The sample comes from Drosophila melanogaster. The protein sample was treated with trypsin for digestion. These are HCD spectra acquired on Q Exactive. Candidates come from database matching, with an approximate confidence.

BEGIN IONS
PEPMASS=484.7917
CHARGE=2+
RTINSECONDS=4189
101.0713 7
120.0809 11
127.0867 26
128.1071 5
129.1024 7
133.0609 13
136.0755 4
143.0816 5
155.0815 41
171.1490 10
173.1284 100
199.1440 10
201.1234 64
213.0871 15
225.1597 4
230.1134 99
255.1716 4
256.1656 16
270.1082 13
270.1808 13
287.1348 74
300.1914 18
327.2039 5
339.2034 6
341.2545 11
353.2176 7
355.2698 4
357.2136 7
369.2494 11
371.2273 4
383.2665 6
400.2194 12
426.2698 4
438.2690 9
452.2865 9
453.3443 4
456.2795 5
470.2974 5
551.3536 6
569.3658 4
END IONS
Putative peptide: TVVVGLIGPN
Chance of being right: 0.98
Modifications: none
Formula: C44H77N11O13
Calculated monoisotopic mass: 967.5702 Da
Precursor error: -1.4 ppm
Peptide ends: one end was not made by the enzyme
Peak assignments: {"173.1284": "a2", "230.1134": "y2", "287.1348": "y3", "201.1234": "b2", "155.0815": "int(GP)", "127.0867": "int(GP-28)", "300.1914": "b3", "256.1656": "int(VVG)", "213.0871": "y2-17", "133.0609": "y1", "270.1808": "int(VGL)", "270.1082": "y3-17", "400.2194": "y4", "369.2494": "int(VVGL)", "171.1490": "int(VV-28)", "199.1440": "int(VV)", "438.2690": "b5-18", "383.2665": "int(VGLI)", "551.3536": "b6-18", "456.2795": "b5", "569.3658": "b6"}